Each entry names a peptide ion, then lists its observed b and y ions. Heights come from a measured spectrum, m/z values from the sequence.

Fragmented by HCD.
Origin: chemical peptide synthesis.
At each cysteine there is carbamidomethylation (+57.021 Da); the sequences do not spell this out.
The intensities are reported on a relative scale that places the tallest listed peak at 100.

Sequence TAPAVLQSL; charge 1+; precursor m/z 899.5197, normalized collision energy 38
[132.1019]=27 "y1+" | [173.0921]=28 "b2+" | [219.1339]=13 "y2+" | [270.1448]=80 "b3+"
[341.1819]=100 "b4+" | [347.1925]=13 "y3+" | [440.2504]=49 "b5+" | [460.2766]=4 "y4+"
[553.3344]=10 "b6+" | [727.4349]=5 "y7+"

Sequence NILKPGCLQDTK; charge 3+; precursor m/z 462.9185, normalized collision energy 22
[147.1128]=1 "y1+" | [228.1343]=17 "b2+" | [246.1266]=1 "y4++" | [248.1605]=15 "y2+"
[302.6687]=1 "y5++" | [341.2183]=1 "b3+" | [363.1874]=2 "y3+" | [382.6840]=1 "y6++"
[459.7211]=19 "y8++" | [491.2460]=5 "y4+" | [523.7686]=19 "y9++" | [570.2975]=1 "b10++"
[580.3106]=100 "y10++" | [604.3301]=4 "y5+" | [620.8214]=1 "b11++" | [636.8527]=9 "y11++"
[821.3822]=1 "y7+" | [918.4349]=31 "y8+"

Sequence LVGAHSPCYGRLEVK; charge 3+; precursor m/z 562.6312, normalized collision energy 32
[147.1128]=18 "y1+" | [213.1598]=20 "b2+" | [246.1812]=30 "y2+" | [270.1812]=14 "b3+"
[341.2183]=2 "b4+" | [351.2189]=1 "y6++" | [375.2238]=1 "y3+" | [432.7505]=1 "y7++"
[478.2773]=4 "b5+" | [488.3079]=1 "y4+" | [512.7659]=2 "y8++" | [561.2922]=21 "y9++"
[565.3093]=5 "b6+" | [599.7929]=3 "b11++" | [604.8082]=30 "y10++" | [644.4090]=1 "y5+"
[656.3350]=4 "b12++" | [673.3377]=35 "y11++" | [701.4304]=6 "y6+" | [708.8563]=8 "y12++"
[720.8563]=30 "b13++" | [737.3670]=100 "y13++" | [770.3904]=6 "b14++" | [786.9012]=22 "y14++"
[822.3927]=1 "b8+" | [864.4938]=5 "y7+" | [1024.5244]=3 "y8+" | [1121.5771]=42 "y9+"
[1208.6093]=17 "y10+"

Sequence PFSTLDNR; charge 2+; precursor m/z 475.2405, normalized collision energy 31
[175.1190]=8 "y1+" | [245.1284]=22 "b2+" | [289.1619]=38 "y2+" | [332.1605]=6 "b3+"
[404.1888]=7 "y3+" | [426.7141]=1 "y7++" | [433.2082]=1 "b4+" | [517.2729]=8 "y4+"
[546.2922]=3 "b5+" | [618.3206]=16 "y5+" | [661.3192]=3 "b6+" | [705.3526]=100 "y6+"
[852.4210]=54 "y7+"

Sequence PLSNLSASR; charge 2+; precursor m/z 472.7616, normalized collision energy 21
[175.1190]=1 "y1+" | [211.1441]=36 "b2+" | [262.1510]=2 "y2+" | [298.1761]=8 "b3+"
[333.1881]=3 "y3+" | [367.6932]=1 "y7++" | [412.2191]=4 "b4+" | [420.2201]=23 "y4+"
[424.2352]=2 "y8++" | [525.3031]=7 "b5+" | [533.3042]=9 "y5+" | [612.3351]=1 "b6+"
[647.3471]=11 "y6+" | [734.3792]=100 "y7+" | [847.4632]=19 "y8+"

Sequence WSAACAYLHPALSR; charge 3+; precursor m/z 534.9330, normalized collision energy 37
[175.1190]=8 "y1+" | [262.1510]=4 "y2+" | [272.1661]=5 "y5++" | [274.1186]=5 "b2+"
[340.6956]=9 "y6++" | [345.1557]=1 "b3+" | [375.2350]=4 "y3+" | [397.2376]=1 "y7++"
[416.1928]=1 "b4+" | [446.2722]=7 "y4+" | [478.7693]=4 "y8++" | [514.2878]=6 "y9++"
[543.3250]=100 "y5+" | [579.2635]=1 "b10++" | [594.3032]=8 "y10++" | [629.8217]=5 "y11++"
[665.3403]=2 "y12++" | [680.3839]=40 "y6+" | [708.8563]=3 "y13++" | [793.4679]=21 "y7+"
[956.5312]=16 "y8+" | [1027.5684]=12 "y9+" | [1187.5990]=5 "y10+" | [1258.6361]=1 "y11+"

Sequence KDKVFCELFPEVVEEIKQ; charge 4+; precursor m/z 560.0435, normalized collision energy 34
[147.0764]=54 "y1+" | [244.1292]=18 "b2+" | [275.1714]=95 "y2+" | [373.2082]=20 "y6++"
[388.2554]=41 "y3+" | [510.7628]=29 "b8++" | [517.2980]=43 "y4+" | [584.2970]=70 "b9++"
[617.3062]=7 "b15+++" | [618.3610]=14 "b5+" | [632.8234]=14 "b10++" | [646.3406]=100 "y5+"
[697.3447]=85 "b11++" | [745.4091]=52 "y6+" | [746.8788]=30 "b12++" | [778.3916]=7 "b6+"
[844.4775]=19 "y7+" | [907.4342]=7 "b7+" | [1020.5182]=18 "b8+" | [1167.5867]=55 "b9+"
[1393.6820]=8 "b11+"

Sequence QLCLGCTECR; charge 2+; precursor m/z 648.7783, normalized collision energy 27
[175.1190]=3 "y1+" | [242.1499]=19 "b2+" | [335.1496]=11 "y2+" | [402.1806]=15 "b3+"
[448.1917]=3 "y7++" | [464.1922]=7 "y3+" | [528.2070]=16 "y8++" | [565.2399]=12 "y4+"
[725.2705]=20 "y5+" | [782.2920]=100 "y6+" | [895.3760]=39 "y7+" | [1055.4067]=57 "y8+"

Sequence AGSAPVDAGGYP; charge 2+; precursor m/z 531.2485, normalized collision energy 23
[116.0706]=100 "y1+" | [279.1339]=13 "y2+" | [287.1350]=7 "b4+" | [775.3621]=18 "y8+"
[783.3632]=17 "b10+" | [946.4265]=44 "b11+"

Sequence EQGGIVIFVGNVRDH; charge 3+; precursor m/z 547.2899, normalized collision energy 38
[156.0768]=30 "y1+" | [258.1085]=6 "b2+" | [271.1037]=8 "y2+" | [320.6617]=2 "y5++"
[349.1725]=11 "y6++" | [372.1514]=1 "b4+" | [398.7067]=15 "y7++" | [472.2408]=16 "y8++"
[485.2354]=5 "b5+" | [526.2732]=5 "y4+" | [528.7829]=7 "y9++" | [578.3171]=2 "y10++"
[584.3038]=5 "b6+" | [640.3162]=13 "y5+" | [697.3376]=100 "y6+" | [796.4060]=57 "y7+"
[943.4744]=60 "y8+" | [1056.5585]=17 "y9+" | [1155.6270]=3 "y10+"